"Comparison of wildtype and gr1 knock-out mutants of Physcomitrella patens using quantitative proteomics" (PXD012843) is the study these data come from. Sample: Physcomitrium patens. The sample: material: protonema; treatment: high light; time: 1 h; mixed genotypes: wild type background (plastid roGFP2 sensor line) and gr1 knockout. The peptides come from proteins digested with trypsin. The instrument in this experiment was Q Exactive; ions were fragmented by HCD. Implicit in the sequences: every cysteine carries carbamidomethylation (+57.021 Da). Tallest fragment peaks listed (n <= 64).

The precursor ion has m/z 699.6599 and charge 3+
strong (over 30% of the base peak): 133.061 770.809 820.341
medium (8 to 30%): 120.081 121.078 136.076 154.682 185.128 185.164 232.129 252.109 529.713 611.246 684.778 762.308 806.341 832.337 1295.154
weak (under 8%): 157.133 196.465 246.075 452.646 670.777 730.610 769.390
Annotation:
133.061  y1
232.129  y2
252.109  b2
832.337  b6
529.713  b8++
611.246  b9++
684.778  b10++
770.809  b12++
820.341  b13++
762.308  b12-NH3++
120.081  F immonium
136.076  Y immonium
Top hit: NHPHWCPEYFGDVILVN
Confidence: high
Lower-ranked matches: none
Theoretical neutral mass: 2095.9574 Da; Share of listed intensity explained: 73%; Backbone bonds with an ion: 9 of 16; From protein: Plastocyanin-like domain-containing protein (LOC112273318, A0A2K1IW34); Residues: 259-275; Neutral mass: 2095.958 Da; Order not fixed by the main ion series: N1-H2, P3-C6, P7-E8, G11-D12